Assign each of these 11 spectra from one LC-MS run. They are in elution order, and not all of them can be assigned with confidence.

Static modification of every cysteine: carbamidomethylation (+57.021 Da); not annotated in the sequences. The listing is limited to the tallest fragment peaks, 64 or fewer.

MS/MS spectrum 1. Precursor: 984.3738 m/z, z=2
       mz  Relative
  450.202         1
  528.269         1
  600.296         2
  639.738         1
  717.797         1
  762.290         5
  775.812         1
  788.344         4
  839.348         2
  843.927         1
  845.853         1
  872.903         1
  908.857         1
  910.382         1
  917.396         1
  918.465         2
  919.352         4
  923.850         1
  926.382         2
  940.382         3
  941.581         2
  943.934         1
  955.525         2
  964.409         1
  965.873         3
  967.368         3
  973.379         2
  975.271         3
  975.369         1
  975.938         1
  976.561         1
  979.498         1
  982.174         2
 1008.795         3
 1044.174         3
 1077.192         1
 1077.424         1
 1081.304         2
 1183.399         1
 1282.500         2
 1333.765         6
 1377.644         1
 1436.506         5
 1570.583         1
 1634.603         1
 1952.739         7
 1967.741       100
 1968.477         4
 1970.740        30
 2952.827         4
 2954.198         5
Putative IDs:
1. MCQDINECETTHNCR (90%)
Annotated peaks:
788.344,y6
917.396,y7
1077.424,y8
762.290,b6
450.202,y7-18(2+)
975.369,prec-18(2+)
1967.741,prec

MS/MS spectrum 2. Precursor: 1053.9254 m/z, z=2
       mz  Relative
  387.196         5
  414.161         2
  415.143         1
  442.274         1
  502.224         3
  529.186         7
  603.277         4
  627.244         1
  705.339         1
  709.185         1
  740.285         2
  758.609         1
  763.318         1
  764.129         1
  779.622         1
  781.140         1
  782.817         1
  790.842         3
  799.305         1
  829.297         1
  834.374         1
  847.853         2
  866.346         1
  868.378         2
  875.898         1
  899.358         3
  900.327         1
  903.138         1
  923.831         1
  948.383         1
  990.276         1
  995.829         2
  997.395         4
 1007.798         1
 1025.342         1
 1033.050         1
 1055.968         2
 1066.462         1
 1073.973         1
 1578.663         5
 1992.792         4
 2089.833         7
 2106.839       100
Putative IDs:
1. NPDSDPNGPWCYTTDPDR (90%)
Annotated peaks:
387.196,y3
502.224,y4
603.277,y5
1578.663,y13
948.383,y16(2+)
1992.792,y17
414.161,b4
529.186,b5
740.285,b7
2106.839,prec

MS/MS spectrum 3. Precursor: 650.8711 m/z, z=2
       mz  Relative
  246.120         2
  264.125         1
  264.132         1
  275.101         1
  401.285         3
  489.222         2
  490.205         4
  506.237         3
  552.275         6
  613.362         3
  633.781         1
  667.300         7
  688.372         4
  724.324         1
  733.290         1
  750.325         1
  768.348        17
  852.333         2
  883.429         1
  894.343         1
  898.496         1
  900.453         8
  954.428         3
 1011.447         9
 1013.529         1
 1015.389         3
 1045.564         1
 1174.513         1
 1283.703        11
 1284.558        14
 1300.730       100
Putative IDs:
1. RVFGVEPDLIR (90%)
Annotated peaks:
401.285,y3
613.362,y5
898.496,y8
1045.564,y9
688.372,b6
900.453,b8
1013.529,b9
883.429,b8-17
1300.730,prec

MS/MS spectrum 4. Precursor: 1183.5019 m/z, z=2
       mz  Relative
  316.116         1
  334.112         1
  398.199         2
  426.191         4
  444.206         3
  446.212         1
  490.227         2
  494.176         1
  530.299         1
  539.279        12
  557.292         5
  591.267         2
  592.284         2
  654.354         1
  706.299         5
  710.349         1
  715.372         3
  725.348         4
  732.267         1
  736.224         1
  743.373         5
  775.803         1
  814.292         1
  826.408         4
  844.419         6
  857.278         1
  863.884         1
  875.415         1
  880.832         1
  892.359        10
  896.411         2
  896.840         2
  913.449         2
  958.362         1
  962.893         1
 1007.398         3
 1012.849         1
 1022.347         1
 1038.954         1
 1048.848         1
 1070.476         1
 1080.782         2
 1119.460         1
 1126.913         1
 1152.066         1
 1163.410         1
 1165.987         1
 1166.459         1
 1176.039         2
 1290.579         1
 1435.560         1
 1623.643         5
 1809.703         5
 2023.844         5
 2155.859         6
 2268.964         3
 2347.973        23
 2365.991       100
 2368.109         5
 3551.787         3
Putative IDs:
1. DNLTLWTSDNQADGEDTEEGR (99%)
Annotated peaks:
490.227,y4
591.267,y5
706.299,y6
892.359,y8
1007.398,y9
1435.560,y13
1623.643,y15
1809.703,y16
2023.844,y18
444.206,b4
557.292,b5
743.373,b6
844.419,b7
896.840,y16-17(2+)
426.191,b4-18
539.279,b5-18
725.348,b6-18
826.408,b7-18
913.449,b8-18
715.372,a6
2365.991,prec
316.116,int(EEG)

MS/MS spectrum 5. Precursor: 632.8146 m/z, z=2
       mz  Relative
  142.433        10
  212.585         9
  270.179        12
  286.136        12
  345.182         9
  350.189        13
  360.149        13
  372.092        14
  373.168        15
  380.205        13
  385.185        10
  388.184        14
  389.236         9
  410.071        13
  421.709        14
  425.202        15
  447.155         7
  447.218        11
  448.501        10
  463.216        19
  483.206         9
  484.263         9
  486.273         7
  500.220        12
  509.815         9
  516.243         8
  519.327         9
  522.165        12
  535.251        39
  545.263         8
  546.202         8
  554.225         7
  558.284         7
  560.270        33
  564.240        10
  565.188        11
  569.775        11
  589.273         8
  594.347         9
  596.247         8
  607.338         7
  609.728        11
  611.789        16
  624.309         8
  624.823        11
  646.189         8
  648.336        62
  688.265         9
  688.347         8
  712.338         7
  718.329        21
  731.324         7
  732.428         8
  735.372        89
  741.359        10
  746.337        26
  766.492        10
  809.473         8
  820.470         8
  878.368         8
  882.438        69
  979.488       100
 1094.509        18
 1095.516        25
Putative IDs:
1. GIDPFSLDAMAK (99%)
Annotated peaks:
535.251,y5
648.336,y6
735.372,y7
882.438,y8
979.488,y9
1094.509,y10
286.136,b3
624.309,prec-17(2+)
463.216,int(FSLD)
560.270,int(PFSLD)

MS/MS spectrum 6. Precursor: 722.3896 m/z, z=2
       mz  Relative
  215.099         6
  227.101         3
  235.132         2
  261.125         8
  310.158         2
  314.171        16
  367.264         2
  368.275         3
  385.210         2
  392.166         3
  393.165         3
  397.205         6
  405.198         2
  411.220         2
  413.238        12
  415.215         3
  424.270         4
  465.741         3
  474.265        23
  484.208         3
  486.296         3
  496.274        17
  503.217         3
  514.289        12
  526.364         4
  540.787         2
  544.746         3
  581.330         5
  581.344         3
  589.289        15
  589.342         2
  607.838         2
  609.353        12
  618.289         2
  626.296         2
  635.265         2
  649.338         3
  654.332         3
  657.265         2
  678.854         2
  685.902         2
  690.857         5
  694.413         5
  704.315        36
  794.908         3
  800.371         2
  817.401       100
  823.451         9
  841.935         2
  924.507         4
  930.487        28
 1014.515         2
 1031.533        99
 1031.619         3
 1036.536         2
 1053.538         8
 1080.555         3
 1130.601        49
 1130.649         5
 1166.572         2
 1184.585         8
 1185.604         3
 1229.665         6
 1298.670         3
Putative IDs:
1. DVVVTILDDGIER (99%)
Annotated peaks:
474.265,y4
589.289,y5
704.315,y6
817.401,y7
930.487,y8
465.741,y8(2+)
1031.533,y9
1130.601,y10
1229.665,y11
215.099,b2
314.171,b3
413.238,b4
514.289,b5
800.371,y7-17
1014.515,y9-17
496.274,b5-18
609.353,b6-18

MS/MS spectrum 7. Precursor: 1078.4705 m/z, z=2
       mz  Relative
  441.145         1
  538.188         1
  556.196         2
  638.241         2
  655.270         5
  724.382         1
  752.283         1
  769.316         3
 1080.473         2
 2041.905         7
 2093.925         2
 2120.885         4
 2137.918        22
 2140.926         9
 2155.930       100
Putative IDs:
1. NPDNDVNGPWCYTTDLFK (90%)
Annotated peaks:
724.382,y6
2041.905,y17
556.196,b5
655.270,b6
769.316,b7
538.188,b5-18
638.241,b6-17
752.283,b7-17

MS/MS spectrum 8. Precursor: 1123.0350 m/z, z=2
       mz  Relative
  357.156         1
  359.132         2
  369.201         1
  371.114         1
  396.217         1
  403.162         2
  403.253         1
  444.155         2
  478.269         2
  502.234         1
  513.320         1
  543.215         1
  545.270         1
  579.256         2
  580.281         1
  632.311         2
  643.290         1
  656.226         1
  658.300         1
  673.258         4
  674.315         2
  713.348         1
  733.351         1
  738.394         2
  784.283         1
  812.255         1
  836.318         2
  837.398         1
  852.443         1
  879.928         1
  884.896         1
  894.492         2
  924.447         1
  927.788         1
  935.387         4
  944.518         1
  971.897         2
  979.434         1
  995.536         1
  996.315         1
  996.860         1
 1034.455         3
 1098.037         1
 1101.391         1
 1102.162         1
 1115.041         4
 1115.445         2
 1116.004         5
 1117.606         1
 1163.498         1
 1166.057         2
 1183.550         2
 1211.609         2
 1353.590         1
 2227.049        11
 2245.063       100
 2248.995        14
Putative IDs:
1. WGDAGADYVVESTGVFTTIEK (90%)
Annotated peaks:
738.394,y6
894.492,y8
995.536,y9
1211.609,y11
359.132,b3
673.258,b7
836.318,b8
935.387,b9
1034.455,b10
1163.498,b11
2245.063,prec

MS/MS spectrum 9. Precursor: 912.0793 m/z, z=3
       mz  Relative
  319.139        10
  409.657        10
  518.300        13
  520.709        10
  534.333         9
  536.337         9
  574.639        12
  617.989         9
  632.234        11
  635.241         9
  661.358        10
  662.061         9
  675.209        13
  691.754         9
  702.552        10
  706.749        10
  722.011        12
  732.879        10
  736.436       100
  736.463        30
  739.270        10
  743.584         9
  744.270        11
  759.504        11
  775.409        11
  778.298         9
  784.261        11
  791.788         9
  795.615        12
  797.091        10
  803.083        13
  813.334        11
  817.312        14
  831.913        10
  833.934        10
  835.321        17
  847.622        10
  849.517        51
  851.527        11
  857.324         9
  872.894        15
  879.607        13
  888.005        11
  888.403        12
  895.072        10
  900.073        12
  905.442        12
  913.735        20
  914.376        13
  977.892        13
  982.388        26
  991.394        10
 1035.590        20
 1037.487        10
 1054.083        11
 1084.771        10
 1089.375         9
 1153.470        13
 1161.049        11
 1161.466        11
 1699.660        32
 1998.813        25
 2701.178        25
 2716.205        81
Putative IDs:
1. HSDGSYSTFGNDESNTWLTTFVLR (90%)
Annotated peaks:
534.333,y4
736.436,y6
849.517,y7
1035.590,y8
518.300,y8(2+)
835.321,b8
982.388,b9
1153.470,b11
1699.660,b16
1998.813,b18
1161.049,y20-17(2+)
817.312,b8-18
991.394,b18-17(2+)
319.139,int(FGN)

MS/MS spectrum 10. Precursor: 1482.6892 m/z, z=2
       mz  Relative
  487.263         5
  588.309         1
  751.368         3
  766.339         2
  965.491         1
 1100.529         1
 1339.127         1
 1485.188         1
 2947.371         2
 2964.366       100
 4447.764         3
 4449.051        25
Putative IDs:
1. SMALDFTPTGVSEDCLYLNVYTPSQR (60%)
Annotated peaks:
487.263,y4
588.309,y5
751.368,y6
766.339,b7
2964.366,prec

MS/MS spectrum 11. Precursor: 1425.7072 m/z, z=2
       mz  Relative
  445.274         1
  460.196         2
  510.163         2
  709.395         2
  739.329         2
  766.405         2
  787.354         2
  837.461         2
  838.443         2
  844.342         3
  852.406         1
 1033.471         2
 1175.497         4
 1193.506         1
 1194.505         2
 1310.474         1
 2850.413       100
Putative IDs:
1. EGILNDDIYCPPETAVLLASYAVQAK (60%)
Annotated peaks:
445.274,y4
766.405,y7
1033.471,b9
1193.506,b10
852.406,b8-18
1175.497,b10-18
2850.413,prec

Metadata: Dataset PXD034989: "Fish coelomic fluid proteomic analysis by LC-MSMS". The peptides result from digestion with trypsin. Mass spectrometer used: timsTOF Pro.